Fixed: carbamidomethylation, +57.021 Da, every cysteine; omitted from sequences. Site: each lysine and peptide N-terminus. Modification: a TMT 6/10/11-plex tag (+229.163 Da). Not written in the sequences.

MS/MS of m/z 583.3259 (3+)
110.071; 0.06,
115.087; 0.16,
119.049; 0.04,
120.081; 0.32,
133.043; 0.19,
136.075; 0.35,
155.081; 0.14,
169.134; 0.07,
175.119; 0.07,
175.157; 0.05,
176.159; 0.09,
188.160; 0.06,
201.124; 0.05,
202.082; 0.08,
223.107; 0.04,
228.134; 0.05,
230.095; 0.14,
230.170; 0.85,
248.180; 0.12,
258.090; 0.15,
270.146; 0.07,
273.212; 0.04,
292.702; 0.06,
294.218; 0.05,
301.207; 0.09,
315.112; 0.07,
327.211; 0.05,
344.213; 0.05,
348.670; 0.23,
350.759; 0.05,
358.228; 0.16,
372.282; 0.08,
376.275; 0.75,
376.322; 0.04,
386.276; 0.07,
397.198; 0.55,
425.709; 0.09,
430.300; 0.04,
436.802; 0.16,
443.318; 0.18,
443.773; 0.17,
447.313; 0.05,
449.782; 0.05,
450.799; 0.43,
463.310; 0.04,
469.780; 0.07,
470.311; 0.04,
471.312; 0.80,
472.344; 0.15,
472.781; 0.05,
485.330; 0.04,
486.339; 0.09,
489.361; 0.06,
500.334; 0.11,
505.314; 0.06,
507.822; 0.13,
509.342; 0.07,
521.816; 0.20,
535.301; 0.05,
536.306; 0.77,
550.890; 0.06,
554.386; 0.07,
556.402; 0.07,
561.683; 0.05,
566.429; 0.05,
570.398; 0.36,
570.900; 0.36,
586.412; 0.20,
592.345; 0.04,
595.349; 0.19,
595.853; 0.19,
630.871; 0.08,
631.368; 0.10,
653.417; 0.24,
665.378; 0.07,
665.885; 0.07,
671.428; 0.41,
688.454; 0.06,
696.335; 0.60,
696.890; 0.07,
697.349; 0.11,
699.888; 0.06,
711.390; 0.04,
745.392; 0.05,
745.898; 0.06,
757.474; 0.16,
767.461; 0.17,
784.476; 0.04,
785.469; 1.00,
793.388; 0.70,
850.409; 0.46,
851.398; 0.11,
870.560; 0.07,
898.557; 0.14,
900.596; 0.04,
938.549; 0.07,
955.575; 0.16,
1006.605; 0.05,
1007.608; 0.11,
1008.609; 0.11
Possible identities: {"AGLLSNLGPCCK": "99%"}
Molecular formula: C69[13C]8H132N18[15N]2O21S2 | Calculated monoisotopic mass: 1746.9526 Da | Mass error: +1.8 ppm | Share of listed intensity explained: 58% | Bonds covered: 10 of 11 | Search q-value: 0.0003 | Protein: Zinc finger CCCH-type containing 13 (ZC3H13, A0A8V0XEC8) | Position in protein: 1559-1570 | Measured neutral mass: 1746.956 Da | Order not fixed by the main ion series: L4-S5
Fragment matches: 785.469 = b(6) | 230.170 = tag ion | 471.312 = b(3) | 536.306 = y(2) | 376.275 = y(1) | 793.388 = y(4) | 696.335 = y(3) | 397.198 = y(4)^2+ | 850.409 = y(5) | 671.428 = b(5) | 653.417 = b(5)-18 | 348.670 = y(3)^2+ | 133.043 = immonium C(cam) | 443.318 = a(3) | 767.461 = b(6)-18 | 955.575 = b(8) | 757.474 = a(6) | 358.228 = b(2) | 258.090 = internal-PC | 230.095 = internal-PC-28 | 155.081 = internal-GP | 898.557 = b(7) | 425.709 = y(5)^2+ | 301.207 = b(1) | 202.082 = internal-SN | 315.112 = internal-GPC | 938.549 = b(8)-17 | 870.560 = a(7) | 228.134 = internal-NL | 201.124 = internal-LS | 273.212 = a(1)

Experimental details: This one is from Gallus gallus. The protein sample was treated with trypsin for digestion. Peptides were fragmented with HCD and the spectra were recorded on Q Exactive Plus.